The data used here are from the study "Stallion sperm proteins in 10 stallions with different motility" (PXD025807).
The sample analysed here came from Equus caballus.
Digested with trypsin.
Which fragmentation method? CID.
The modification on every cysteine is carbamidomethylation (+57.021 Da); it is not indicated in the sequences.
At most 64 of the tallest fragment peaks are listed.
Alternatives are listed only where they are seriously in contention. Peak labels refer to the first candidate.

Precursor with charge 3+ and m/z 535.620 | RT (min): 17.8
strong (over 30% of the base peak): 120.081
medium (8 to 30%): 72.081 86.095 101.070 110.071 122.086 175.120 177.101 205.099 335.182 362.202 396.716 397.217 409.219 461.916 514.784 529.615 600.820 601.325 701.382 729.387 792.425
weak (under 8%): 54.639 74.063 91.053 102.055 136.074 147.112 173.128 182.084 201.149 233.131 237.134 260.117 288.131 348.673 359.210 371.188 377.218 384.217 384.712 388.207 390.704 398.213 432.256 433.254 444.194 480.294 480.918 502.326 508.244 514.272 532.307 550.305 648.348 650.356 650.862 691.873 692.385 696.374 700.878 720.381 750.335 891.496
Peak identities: 72.08 immonium V, 86.10 immonium L/I, 101.07 immonium Q, 110.07 immonium H, 120.08 immonium F, 136.07 immonium Y, 147.11 y1, 177.10 a2, 205.10 b2, 237.13 int(HV), 288.13 b3-H2O, 348.67 b7-H2O++, 362.20 y3, 388.21 y7-NH3++, 396.72 y7++, 398.21 b8-H2O++, 409.22 int(VTAH), 514.78 y9++, 529.62 prec-H2O+++, 532.31 y5, 550.31 y10++, 600.82 y11++, 601.33 y11++ M+1, 650.36 y12++, 650.86 y12++ M+1, 691.87 y13-H2O++, 700.88 y13++, 701.38 y13++ M+1, 720.38 y14-H2O++, 729.39 y14++, 792.43 y7, 891.50 y8
Proposed peptides:
1) FGTVTAHVPYGISQK, probability 99%
Modifications: none | Monoisotopic mass: 1603.8358 Da | Protein's organism: Equus caballus | Neutral mass: 1603.838 Da | Residues whose order the peaks leave open: P9-Y10, G11-I12, S13-Q14